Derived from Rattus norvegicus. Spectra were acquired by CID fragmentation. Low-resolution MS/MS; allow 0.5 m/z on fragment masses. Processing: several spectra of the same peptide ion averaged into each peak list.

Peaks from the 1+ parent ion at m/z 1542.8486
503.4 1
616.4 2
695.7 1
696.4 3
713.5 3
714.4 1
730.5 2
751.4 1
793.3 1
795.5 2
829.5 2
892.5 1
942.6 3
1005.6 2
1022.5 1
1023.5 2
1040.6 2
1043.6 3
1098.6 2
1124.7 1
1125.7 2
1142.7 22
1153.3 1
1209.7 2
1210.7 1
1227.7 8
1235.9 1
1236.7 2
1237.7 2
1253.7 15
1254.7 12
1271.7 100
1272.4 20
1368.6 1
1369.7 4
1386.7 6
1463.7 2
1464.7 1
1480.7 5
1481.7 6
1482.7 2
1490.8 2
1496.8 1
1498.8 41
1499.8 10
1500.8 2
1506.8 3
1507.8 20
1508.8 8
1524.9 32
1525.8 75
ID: GVDEVTIVNILTNR
Match probability: 99%
Modified residues: none | Elemental formula: C66H115N19O23 | Intensity explained: 60% | Bond coverage: 7 of 13 | Taxon: Rattus norvegicus
Ions assigned: 829.5 y7, 942.6 y8, 1043.6 y9, 1142.7 y10, 1271.7 y11, 1386.7 y12, 1040.6 b10, 1253.7 y11-H2O, 696.4 b7-H2O, 795.5 b8-H2O, 1236.7 b12-H2O, 1524.9 prec-H2O, 1525.8 prec-NH3